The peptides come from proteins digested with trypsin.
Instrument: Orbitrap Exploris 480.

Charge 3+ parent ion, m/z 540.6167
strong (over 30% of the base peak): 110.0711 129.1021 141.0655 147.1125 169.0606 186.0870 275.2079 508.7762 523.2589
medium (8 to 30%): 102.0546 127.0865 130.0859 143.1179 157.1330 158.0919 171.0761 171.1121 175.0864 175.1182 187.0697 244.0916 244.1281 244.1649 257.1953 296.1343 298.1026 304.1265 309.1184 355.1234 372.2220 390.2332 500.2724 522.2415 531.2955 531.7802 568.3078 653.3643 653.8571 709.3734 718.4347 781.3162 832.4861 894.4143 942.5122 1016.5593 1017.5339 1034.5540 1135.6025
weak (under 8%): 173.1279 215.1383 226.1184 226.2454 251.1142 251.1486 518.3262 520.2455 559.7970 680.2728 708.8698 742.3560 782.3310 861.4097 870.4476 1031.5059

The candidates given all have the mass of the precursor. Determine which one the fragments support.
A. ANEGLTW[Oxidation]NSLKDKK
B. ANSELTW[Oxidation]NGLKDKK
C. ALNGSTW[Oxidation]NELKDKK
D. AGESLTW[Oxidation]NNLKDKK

Candidate A, ANEGLTW[Oxidation]NSLKDKK.

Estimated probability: 0.90
Ions assigned: 147.11 y1 | 275.21 y2 | 390.23 y3 | 518.33 y4 | 718.43 y6 | 832.49 y7 | 1034.55 y8 | 1135.60 y9 | 568.31 y9^2 | 653.36 y11^2 | 186.09 b2 | 129.10 y1-H2O | 130.09 y1-NH3 | 257.20 y2-H2O | 372.22 y3-H2O | 1016.56 y8-H2O | 1017.53 y8-NH3 | 508.78 y8-H2O^2 | 559.80 y9-NH3^2 | 708.87 y12-H2O^2 | 709.37 y12-NH3^2 | 169.06 b2-NH3 | 298.10 b3-NH3 | 355.12 b4-NH3 | 158.09 a2 | 143.12 int. GL-CO | 171.11 int. GL | 187.07 int. EG | 215.14 int. LT | 244.09 int. NE | 244.13 int. KD | 304.13 int. TW[Oxidation] | 102.05 imm E